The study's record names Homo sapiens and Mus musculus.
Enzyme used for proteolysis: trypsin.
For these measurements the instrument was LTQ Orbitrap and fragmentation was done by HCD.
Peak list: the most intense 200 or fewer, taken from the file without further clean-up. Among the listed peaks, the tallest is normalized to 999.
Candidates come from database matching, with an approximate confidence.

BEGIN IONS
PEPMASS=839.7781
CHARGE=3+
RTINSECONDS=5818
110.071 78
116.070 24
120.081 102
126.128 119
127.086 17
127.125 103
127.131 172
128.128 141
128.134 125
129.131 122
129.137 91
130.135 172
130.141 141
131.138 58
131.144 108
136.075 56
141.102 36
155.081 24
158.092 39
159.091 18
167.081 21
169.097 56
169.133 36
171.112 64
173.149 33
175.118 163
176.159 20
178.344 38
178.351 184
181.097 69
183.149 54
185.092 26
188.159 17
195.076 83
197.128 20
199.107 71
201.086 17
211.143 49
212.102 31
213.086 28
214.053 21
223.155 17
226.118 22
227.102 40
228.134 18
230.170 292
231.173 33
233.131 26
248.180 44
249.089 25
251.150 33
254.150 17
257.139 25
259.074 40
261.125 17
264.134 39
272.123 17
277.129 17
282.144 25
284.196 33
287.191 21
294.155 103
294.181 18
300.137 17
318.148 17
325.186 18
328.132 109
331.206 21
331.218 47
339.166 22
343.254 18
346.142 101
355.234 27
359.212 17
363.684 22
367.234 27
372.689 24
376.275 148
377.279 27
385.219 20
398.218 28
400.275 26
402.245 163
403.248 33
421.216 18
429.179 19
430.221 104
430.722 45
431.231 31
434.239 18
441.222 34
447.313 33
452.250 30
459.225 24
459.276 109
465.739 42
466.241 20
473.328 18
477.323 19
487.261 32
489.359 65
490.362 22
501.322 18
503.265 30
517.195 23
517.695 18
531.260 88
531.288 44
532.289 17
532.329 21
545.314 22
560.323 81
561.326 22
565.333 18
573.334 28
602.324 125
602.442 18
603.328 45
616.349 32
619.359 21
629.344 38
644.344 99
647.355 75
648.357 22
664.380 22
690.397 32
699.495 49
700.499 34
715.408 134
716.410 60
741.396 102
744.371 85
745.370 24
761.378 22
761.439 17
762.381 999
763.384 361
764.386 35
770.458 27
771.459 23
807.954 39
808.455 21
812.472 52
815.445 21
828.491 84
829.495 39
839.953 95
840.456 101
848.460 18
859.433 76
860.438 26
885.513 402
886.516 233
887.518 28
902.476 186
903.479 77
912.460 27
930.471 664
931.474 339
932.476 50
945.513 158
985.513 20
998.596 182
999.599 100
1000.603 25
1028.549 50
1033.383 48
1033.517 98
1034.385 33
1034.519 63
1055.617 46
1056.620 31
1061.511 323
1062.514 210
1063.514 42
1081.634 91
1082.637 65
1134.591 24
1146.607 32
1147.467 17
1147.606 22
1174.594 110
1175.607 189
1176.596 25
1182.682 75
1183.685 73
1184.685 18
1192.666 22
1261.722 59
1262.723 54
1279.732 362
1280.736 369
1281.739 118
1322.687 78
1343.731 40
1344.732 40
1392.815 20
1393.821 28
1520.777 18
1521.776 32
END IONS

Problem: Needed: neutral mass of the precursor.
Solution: Take the m/z, subtract 1.00728, multiply what remains by 3, and you get 2516.312 Da.

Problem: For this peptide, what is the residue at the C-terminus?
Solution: Arginine (R).

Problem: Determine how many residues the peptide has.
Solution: 22 residues.

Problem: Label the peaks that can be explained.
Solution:
y1 +R: 175.118
y3 +GV: 331.206
y4 +A: 402.245
y5 +E: 531.288
y6 +A: 602.324
y7 +L: 715.408
y8 +L: 828.491
y9 +G: 885.513
y10 +I: 998.596
y13 +PTM[+15.9949]: 1343.731
b1 +[+229.1629]-T: 331.218
b2 +Q: 459.276
b3 +T: 560.323
b4 +S: 647.355
b5 +D: 762.381
b6 +P: 859.433
b7 +A: 930.471
b8 +M: 1061.511
b9 +L: 1174.594
y1-NH3: 158.092
y4-NH3: 385.219
y5-H2O++: 257.139
y11-CH4SO: 1081.634
y12-CH4SO: 1182.682
y13-CH4SO: 1279.732
y14-CH4SO: 1392.815
b4-H2O: 629.344
b5-H2O: 744.371
b7-H2O: 912.460
a3: 532.329
a4: 619.359
a7: 902.476
a8: 1033.517
a9: 1146.607
int. PA-CO: 141.102
int. PA: 169.097
int. IG: 171.112
int. PT-H2O: 181.097
int. LP-CO: 183.149
int. DP-CO: 185.092
int. PT: 199.107
int. AE: 201.086
int. LP: 211.143
int. DP: 213.086
int. AGV: 228.134
int. M[+15.9949]I-CO: 233.131
int. TM[+15.9949]: 249.089
int. M[+15.9949]I: 261.125
int. AEA: 272.123
int. IGL: 284.196
int. PAM: 300.137
int. M[+15.9949]IG: 318.148
int. PTM[+15.9949]-H2O: 328.132
int. PTM[+15.9949]: 346.142
int. GLLA: 355.234
int. M[+15.9949]IGL: 431.231
int. LPTM[+15.9949]: 459.225
intact tag: 230.170
reporter ion: 126.128
reporter ion: 127.125
reporter ion: 127.131
reporter ion: 128.128
reporter ion: 128.134
reporter ion: 129.131
reporter ion: 129.137
reporter ion: 130.135
reporter ion: 130.141
reporter ion: 131.138
reporter ion: 131.144
intact tag M+1: 231.173
y4 M+1: 403.248
y5 M+1: 532.289
b3 M+1: 561.326
y6 M+1: 603.328
b4 M+1: 648.357
y7 M+1: 716.410
b5-H2O M+1: 745.370
b5 M+1: 763.384
b5 M+2: 764.386
y8 M+1: 829.495
b6 M+1: 860.438
y9 M+1: 886.516
y9 M+2: 887.518
a7 M+1: 903.479
b7 M+1: 931.474
b7 M+2: 932.476
y10 M+1: 999.599
y10 M+2: 1000.603
a8 M+1: 1034.519
b8 M+1: 1062.514
b8 M+2: 1063.514
y11-CH4SO M+1: 1082.637
a9 M+1: 1147.606
y12-CH4SO M+1: 1183.685
y12-CH4SO M+2: 1184.685
y13-CH4SO M+1: 1280.736
y13-CH4SO M+2: 1281.739
y13 M+1: 1344.732
y14-CH4SO M+1: 1393.821

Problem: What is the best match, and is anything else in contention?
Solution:
* [+229.1629]-TQTSDPAMLPTM[+15.9949]IGLLAEAGVR | 99%